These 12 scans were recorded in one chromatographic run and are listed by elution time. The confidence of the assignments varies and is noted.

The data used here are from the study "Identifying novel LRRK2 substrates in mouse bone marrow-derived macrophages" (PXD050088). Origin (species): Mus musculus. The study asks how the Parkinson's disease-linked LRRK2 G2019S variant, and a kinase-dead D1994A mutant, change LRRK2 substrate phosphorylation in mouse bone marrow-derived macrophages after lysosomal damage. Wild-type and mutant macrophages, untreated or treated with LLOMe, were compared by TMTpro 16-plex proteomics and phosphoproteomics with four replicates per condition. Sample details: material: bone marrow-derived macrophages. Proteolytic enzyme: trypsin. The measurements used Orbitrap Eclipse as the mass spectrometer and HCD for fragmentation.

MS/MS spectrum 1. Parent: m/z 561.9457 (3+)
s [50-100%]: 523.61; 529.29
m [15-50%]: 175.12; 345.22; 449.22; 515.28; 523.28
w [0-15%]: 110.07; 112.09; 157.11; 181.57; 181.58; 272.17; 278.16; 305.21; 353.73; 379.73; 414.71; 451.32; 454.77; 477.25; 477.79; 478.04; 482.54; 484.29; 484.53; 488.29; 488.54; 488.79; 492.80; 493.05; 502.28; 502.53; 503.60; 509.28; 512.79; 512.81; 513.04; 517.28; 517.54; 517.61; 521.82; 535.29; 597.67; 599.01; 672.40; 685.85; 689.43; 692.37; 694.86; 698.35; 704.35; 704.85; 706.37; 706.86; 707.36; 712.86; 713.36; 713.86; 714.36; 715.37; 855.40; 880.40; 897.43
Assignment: [TMTpro]-RLDS[Phospho]SGERSHR
Conf.: 0.85
Formula: C58[13C]7H112N23[15N]2O25P
Peak assignments: 110.07 -> imm(H), 112.09 -> imm(R-NH3), 157.11 -> y1-H2O, 175.12 -> y1, 278.16 -> y4²⁺, 305.21 -> whole tag, 345.22 -> b3²⁺, 379.73 -> b4-H3PO4²⁺, 414.71 -> y7²⁺, 449.22 -> y8-H3PO4²⁺, 529.29 -> precursor-H3PO4³⁺, 672.40 -> b3-NH3, 689.43 -> b3, 706.37 -> b10-H3PO4²⁺, 897.43 -> y8-H3PO4

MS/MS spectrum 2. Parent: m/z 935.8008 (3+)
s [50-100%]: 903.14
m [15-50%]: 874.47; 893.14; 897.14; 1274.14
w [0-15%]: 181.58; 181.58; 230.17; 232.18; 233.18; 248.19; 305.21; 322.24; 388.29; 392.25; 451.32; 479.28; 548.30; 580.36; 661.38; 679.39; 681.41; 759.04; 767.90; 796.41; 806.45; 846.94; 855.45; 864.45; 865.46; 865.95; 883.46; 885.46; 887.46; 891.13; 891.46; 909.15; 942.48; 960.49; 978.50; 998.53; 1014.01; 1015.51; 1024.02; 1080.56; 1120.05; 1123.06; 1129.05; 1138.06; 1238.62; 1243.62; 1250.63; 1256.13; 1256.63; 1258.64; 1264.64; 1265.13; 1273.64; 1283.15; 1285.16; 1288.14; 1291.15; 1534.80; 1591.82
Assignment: [TMTpro]-SSS[Phospho]LPSDRGPPARDSTETEK[TMTpro]
Conf.: 0.95
Formula: C101[13C]14H192N29[15N]4O45P
Peak assignments: 305.21 -> whole tag, 392.25 -> b1, 451.32 -> y1, 479.28 -> b2, 548.30 -> b3-H3PO4, 580.36 -> y2, 661.38 -> b4-H3PO4, 681.41 -> y3, 767.90 -> y11²⁺, 796.41 -> y12²⁺, 855.45 -> b14-H3PO4²⁺, 865.46 -> y13-H2O²⁺, 865.95 -> y13-NH3²⁺, 874.47 -> y13²⁺, 903.14 -> precursor-H3PO4³⁺, 960.49 -> b7-H3PO4, 998.53 -> y6, 1014.01 -> b17-H3PO4²⁺, 1015.51 -> y16-NH3²⁺, 1024.02 -> y16²⁺, 1080.56 -> y17²⁺, 1129.05 -> b19-H3PO4²⁺, 1534.80 -> y11, 1591.82 -> y12

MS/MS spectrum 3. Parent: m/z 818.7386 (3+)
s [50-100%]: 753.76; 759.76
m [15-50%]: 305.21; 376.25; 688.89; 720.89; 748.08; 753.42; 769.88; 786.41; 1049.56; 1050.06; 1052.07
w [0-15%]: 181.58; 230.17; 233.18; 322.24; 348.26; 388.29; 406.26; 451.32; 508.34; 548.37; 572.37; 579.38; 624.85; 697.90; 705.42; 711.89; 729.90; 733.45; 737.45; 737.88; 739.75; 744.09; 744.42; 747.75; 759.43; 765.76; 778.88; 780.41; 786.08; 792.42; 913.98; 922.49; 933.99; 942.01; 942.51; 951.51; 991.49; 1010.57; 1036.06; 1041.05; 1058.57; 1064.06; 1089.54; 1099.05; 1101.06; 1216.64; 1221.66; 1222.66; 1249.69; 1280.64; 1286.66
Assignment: [TMTpro]-APVS[Phospho]GSRS[Phospho]PEREASGAK[TMTpro]
Conf.: 0.50
Lower-ranked matches: [TMTpro]-APVSGS[Phospho]RS[Phospho]PEREASGAK[TMTpro] (confidence 0.25); [TMTpro]-APVS[Phospho]GS[Phospho]RSPEREASGAK[TMTpro] (confidence 0.10)
Peak assignments (top candidate): 305.21 -> whole tag, 348.26 -> a1, 376.25 -> b1, 451.32 -> y1, 572.37 -> b3, 579.38 -> y3, 624.85 -> y9²⁺, 737.45 -> y5, 786.08 -> precursor-H3PO4³⁺

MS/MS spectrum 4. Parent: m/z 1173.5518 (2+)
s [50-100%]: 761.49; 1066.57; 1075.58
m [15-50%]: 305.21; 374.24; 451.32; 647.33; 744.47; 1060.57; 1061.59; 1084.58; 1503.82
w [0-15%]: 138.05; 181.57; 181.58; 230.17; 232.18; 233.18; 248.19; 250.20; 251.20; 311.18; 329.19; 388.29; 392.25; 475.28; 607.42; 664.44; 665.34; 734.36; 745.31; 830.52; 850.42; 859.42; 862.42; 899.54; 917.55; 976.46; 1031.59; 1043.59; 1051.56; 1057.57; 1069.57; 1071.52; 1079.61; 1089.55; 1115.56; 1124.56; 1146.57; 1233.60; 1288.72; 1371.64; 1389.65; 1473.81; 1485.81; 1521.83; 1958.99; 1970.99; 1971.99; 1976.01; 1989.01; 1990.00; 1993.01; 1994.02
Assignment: [TMTpro]-ST[Phospho]GDSQNLGSSS[Phospho]PGRK[TMTpro]
Conf.: 0.55
Lower-ranked matches: [TMTpro]-S[Phospho]TGDSQNLGSSS[Phospho]PGRK[TMTpro] (confidence 0.40)
Peak assignments (top candidate): 305.21 -> whole tag, 311.18 -> internal-PGR, 392.25 -> b1, 451.32 -> y1, 475.28 -> b2-H3PO4, 607.42 -> y2, 647.33 -> b4-H3PO4, 664.44 -> y3, 734.36 -> b5-H3PO4, 744.47 -> y4-NH3, 745.31 -> b4, 761.49 -> y4, 830.52 -> y5-H3PO4, 862.42 -> b6-H3PO4, 917.55 -> y6-H3PO4, 976.46 -> b7-H3PO4, 1089.55 -> b8-H3PO4, 1124.56 -> precursor-H3PO4²⁺, 1146.57 -> b9-H3PO4, 1233.60 -> b10-H3PO4, 1288.72 -> y10-H3PO4, 1503.82 -> y12-H3PO4

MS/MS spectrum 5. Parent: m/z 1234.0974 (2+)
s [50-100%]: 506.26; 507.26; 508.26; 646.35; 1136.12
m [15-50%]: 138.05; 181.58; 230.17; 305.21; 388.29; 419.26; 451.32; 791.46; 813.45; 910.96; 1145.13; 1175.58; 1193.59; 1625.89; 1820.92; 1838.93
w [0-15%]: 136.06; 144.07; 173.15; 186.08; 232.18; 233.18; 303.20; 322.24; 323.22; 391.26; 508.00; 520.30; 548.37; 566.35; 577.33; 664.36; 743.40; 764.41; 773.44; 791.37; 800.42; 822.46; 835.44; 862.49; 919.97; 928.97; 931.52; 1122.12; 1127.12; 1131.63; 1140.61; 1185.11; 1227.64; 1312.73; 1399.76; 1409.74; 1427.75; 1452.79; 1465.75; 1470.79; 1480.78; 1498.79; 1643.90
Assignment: [TMTpro]-NTGS[Phospho]PGPSRSLS[Phospho]APQDK[TMTpro]
Conf.: 0.95
Formula: C85[13C]14H167N25[15N]4O39P2
Peak assignments: 305.21 -> whole tag, 391.26 -> a1, 419.26 -> b1, 451.32 -> y1, 520.30 -> b2, 566.35 -> y2, 577.33 -> b3, 646.35 -> b4-H3PO4, 743.40 -> b5-H3PO4, 773.44 -> y4-H2O, 791.46 -> y4, 800.42 -> b6-H3PO4, 813.45 -> y13-H3PO4²⁺, 862.49 -> y5, 931.52 -> y6-H3PO4, 1131.63 -> y8-H3PO4, 1140.61 -> b9-H3PO4, 1185.11 -> precursor-H3PO4²⁺, 1227.64 -> b10-H3PO4, 1625.89 -> y13-H3PO4

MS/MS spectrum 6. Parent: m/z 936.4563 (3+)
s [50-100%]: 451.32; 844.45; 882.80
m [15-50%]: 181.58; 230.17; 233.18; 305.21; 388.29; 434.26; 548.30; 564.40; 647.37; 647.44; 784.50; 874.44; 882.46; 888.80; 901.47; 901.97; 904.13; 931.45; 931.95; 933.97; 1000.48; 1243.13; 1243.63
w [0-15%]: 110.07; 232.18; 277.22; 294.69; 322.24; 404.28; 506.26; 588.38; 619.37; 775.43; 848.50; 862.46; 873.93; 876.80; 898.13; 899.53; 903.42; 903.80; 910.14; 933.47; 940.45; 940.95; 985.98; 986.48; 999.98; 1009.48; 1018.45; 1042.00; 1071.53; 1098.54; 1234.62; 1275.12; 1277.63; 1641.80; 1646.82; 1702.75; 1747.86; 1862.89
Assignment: [TMTpro]-ENVQS[Phospho]PRYLEEDDHM[Oxidation]IK[TMTpro]
Conf.: 0.99
Formula: C105[13C]14H190N27[15N]4O42PS
Peak assignments: 110.07 -> imm(H), 305.21 -> whole tag, 434.26 -> b1, 451.32 -> y1, 548.30 -> b2, 564.40 -> y2, 619.37 -> a3, 647.37 -> b3, 647.44 -> y3-CH4SO, 775.43 -> b4, 784.50 -> y4-CH4SO, 844.45 -> b5-H3PO4, 848.50 -> y4, 873.93 -> b12-H3PO4²⁺, 874.44 -> b12-H3PO4²⁺ 13C, 899.53 -> y5-CH4SO, 901.47 -> y12-CH4SO²⁺, 901.97 -> y12-CH4SO²⁺ 13C, 903.80 -> precursor-H3PO4³⁺, 931.45 -> b13-H3PO4²⁺, 931.95 -> b13-H3PO4²⁺ 13C, 933.47 -> y12²⁺, 933.97 -> y12²⁺ 13C, 999.98 -> b14-H3PO4²⁺, 1000.48 -> b14-H3PO4²⁺ 13C

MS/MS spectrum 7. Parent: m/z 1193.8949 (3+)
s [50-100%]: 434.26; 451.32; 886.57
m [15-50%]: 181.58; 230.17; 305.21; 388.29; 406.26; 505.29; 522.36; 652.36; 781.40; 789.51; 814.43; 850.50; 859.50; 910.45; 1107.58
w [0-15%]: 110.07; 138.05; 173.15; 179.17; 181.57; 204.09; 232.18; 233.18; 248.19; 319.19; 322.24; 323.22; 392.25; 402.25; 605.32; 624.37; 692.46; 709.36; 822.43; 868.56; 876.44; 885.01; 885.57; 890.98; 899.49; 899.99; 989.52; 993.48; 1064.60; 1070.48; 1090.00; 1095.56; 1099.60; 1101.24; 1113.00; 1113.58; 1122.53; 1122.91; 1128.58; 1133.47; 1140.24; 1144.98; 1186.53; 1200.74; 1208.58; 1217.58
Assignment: [TMTpro]-EAFEEM[Oxidation]EGTSPSS[Phospho]PPHSVARS[Phospho]PPGLAK[TMTpro]
Conf.: 0.30
Lower-ranked matches: [TMTpro]-EAFEEM[Oxidation]EGTSPSS[Phospho]PPHS[Phospho]VARSPPGLAK[TMTpro] (confidence 0.20); [TMTpro]-EAFEEM[Oxidation]EGTS[Phospho]PSSPPHSVARS[Phospho]PPGLAK[TMTpro] (confidence 0.10); [TMTpro]-EAFEEM[Oxidation]EGTS[Phospho]PSSPPHS[Phospho]VARSPPGLAK[TMTpro] (confidence 0.05)
Peak assignments (top candidate): 110.07 -> imm(H), 305.21 -> whole tag, 406.26 -> a1, 434.26 -> b1, 451.32 -> y1, 505.29 -> b2, 522.36 -> y2, 624.37 -> a3, 652.36 -> b3, 692.46 -> y4, 781.40 -> b4, 789.51 -> y5, 850.50 -> y14-H3PO4²⁺, 886.57 -> y6, 890.98 -> y14-NH3²⁺, 899.49 -> y14²⁺, 899.99 -> y14²⁺ 13C, 910.45 -> b5, 993.48 -> b6-CH4SO, 1122.53 -> b7-CH4SO, 1186.53 -> b7

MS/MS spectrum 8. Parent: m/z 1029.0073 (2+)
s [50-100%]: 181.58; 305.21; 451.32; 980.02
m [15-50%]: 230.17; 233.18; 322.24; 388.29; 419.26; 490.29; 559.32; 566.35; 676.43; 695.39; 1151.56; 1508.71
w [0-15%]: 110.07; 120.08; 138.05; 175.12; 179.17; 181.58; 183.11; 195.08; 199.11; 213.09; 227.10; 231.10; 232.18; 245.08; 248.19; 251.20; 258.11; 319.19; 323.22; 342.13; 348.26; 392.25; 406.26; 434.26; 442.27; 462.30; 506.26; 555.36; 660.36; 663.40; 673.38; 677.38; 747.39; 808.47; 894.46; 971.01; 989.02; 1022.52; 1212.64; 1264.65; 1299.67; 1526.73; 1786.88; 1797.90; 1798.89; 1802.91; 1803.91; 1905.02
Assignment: [TMTpro]-NAS[Phospho]TSFQELEDK[TMTpro]
Conf.: 0.90
Lower-ranked matches: [TMTpro]-NAST[Phospho]SFQELEDK[TMTpro] (confidence 0.05)
Formula: C73[13C]14H140N17[15N]4O33P
Peak assignments (top candidate): 120.08 -> imm(F), 245.08 -> internal-ED, 258.11 -> internal-QE, 305.21 -> whole tag, 419.26 -> b1, 451.32 -> y1, 462.30 -> a2, 490.29 -> b2, 559.32 -> b3-H3PO4, 566.35 -> y2, 660.36 -> b4-H3PO4, 677.38 -> y3-H2O, 695.39 -> y3, 747.39 -> b5-H3PO4, 808.47 -> y4, 894.46 -> b6-H3PO4, 980.02 -> precursor-H3PO4²⁺, 1022.52 -> b7-H3PO4, 1151.56 -> b8-H3PO4, 1212.64 -> y7, 1264.65 -> b9-H3PO4, 1299.67 -> y8, 1508.71 -> b11-H3PO4

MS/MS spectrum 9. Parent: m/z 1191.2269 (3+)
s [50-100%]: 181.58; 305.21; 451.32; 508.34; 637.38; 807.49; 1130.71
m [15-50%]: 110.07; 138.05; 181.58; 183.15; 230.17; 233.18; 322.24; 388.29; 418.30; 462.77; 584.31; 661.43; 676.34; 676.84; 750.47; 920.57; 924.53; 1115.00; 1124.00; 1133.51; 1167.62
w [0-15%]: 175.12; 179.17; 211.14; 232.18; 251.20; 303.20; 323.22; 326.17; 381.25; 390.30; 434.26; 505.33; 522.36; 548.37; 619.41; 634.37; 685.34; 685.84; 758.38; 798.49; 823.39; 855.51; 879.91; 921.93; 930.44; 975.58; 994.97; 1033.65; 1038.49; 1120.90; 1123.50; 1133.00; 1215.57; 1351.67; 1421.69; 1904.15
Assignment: [TMTpro]-LSRHGS[Phospho]GADSDY[Phospho]ENTQSGDPLLGLEGK[TMTpro]
Conf.: 0.50
Lower-ranked matches: [TMTpro]-LSRHGS[Phospho]GADSDYENTQS[Phospho]GDPLLGLEGK[TMTpro] (confidence 0.25); [TMTpro]-LSRHGS[Phospho]GADSDYENT[Phospho]QSGDPLLGLEGK[TMTpro] (confidence 0.20); [TMTpro]-LSRHGS[Phospho]GADS[Phospho]DYENTQSGDPLLGLEGK[TMTpro] (confidence 0.05)
Peak assignments (top candidate): 110.07 -> imm(H), 183.15 -> internal-PL-CO, 211.14 -> internal-PL, 305.21 -> whole tag, 326.17 -> internal-DPL, 381.25 -> internal-PLLG, 390.30 -> a1, 418.30 -> b1, 451.32 -> y1, 462.77 -> b6-H3PO4²⁺, 505.33 -> b2, 508.34 -> y2, 584.31 -> b9-H3PO4²⁺, 637.38 -> y3, 661.43 -> b3, 685.34 -> b11-H3PO4²⁺, 685.84 -> b11-H3PO4²⁺ 13C, 750.47 -> y4, 798.49 -> b4, 807.49 -> y5, 855.51 -> b5, 920.57 -> y6, 924.53 -> b6-H3PO4, 1033.65 -> y7, 1130.71 -> y8, 1167.62 -> b9-H3PO4

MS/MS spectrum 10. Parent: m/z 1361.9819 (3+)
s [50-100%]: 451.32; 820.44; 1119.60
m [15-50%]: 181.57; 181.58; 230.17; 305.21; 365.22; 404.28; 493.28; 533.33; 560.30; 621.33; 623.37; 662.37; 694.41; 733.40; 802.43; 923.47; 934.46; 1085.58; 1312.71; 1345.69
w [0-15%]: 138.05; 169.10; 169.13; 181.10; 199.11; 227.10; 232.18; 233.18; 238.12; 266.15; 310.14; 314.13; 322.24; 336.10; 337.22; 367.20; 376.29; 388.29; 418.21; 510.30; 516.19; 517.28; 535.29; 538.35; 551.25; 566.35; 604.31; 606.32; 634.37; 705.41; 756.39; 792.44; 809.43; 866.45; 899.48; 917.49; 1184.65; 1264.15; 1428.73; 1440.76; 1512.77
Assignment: [TMTpro]-VEEASPPAVQQPTDPAS[Phospho]PTVATT[Phospho]PEPVGGDAGDK[TMTpro]
Conf.: 0.65
Lower-ranked matches: [TMTpro]-VEEASPPAVQQPT[Phospho]DPASPTVATT[Phospho]PEPVGGDAGDK[TMTpro] (confidence 0.10); [TMTpro]-VEEASPPAVQQPTDPASPT[Phospho]VATT[Phospho]PEPVGGDAGDK[TMTpro] (confidence 0.10); [TMTpro]-VEEASPPAVQQPTDPASPTVAT[Phospho]T[Phospho]PEPVGGDAGDK[TMTpro] (confidence 0.05)
Peak assignments (top candidate): 169.10 -> internal-PA, 181.10 -> internal-PT-H2O, 199.11 -> internal-PT, 227.10 -> internal-PE, 266.15 -> internal-PPA, 305.21 -> whole tag, 314.13 -> internal-PTD, 336.10 -> internal-PAS[Phospho], 365.22 -> internal-PPAV, 376.29 -> a1, 404.28 -> b1, 451.32 -> y1, 493.28 -> internal-PPAVQ, 533.33 -> b2, 560.30 -> y9²⁺, 566.35 -> y2, 621.33 -> internal-PPAVQQ, 623.37 -> y3, 634.37 -> a3, 662.37 -> b3, 694.41 -> y4, 705.41 -> a4, 733.40 -> b4, 792.44 -> a5, 802.43 -> b5-H2O, 809.43 -> y5, 820.44 -> b5, 866.45 -> y6, 899.48 -> b6-H2O, 917.49 -> b6, 923.47 -> y7, 1085.58 -> b8, 1119.60 -> y9, 1184.65 -> b9, 1312.71 -> b10, 1345.69 -> y11, 1428.73 -> y12-H3PO4, 1440.76 -> b11

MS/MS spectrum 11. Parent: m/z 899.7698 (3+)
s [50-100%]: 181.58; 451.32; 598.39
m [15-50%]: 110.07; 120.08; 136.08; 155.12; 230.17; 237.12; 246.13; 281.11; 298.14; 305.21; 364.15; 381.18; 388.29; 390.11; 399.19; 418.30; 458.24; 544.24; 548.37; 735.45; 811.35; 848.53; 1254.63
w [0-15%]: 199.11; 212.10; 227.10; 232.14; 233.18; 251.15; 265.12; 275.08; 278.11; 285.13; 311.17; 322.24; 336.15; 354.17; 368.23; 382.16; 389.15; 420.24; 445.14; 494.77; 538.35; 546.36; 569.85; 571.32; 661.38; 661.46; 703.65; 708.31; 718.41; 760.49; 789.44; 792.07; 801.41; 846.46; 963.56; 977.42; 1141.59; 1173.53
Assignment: [TMTpro]-LGADGAGS[Phospho]TESLGGPLETELPEGR
Conf.: 0.50
Lower-ranked matches: [TMTpro]-LGADGAGST[Phospho]ESLGGPLETELPEGR (confidence 0.20); [TMTpro]-LGADGAGSTES[Phospho]LGGPLETELPEGR (confidence 0.20)
Peak assignments (top candidate): 232.14 -> y2, 305.21 -> whole tag, 418.30 -> b1, 458.24 -> y4, 546.36 -> b3, 571.32 -> y5, 661.38 -> b4, 718.41 -> b5, 789.44 -> b6, 801.41 -> y7, 846.46 -> b7, 1254.63 -> y12

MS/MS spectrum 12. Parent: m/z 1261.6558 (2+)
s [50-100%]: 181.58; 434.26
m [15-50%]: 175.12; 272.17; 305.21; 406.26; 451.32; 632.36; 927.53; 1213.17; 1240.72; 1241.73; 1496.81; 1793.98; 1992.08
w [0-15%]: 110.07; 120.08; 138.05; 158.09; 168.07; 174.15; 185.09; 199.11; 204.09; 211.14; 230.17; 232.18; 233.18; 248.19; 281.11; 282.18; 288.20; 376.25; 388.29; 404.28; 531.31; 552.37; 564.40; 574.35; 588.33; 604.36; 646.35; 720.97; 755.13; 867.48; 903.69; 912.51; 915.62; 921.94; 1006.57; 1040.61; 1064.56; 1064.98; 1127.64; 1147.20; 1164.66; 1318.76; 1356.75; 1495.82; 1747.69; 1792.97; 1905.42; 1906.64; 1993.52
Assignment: [TMTpro]-EPTPSIAS[Phospho]DISLPIATQELR
Conf.: 0.75
Lower-ranked matches: [TMTpro]-EPTPS[Phospho]IASDISLPIATQELR (confidence 0.20)
Peak assignments (top candidate): 158.09 -> y1-NH3, 175.12 -> y1, 282.18 -> internal-PIA, 288.20 -> y2, 305.21 -> whole tag, 406.26 -> a1, 434.26 -> b1, 531.31 -> b2, 604.36 -> a3, 632.36 -> b3, 646.35 -> y5, 927.53 -> y8, 1040.61 -> y9, 1127.64 -> y10, 1240.72 -> y11, 1241.73 -> y11 13C, 1495.82 -> y14-H3PO4, 1792.97 -> y17-H3PO4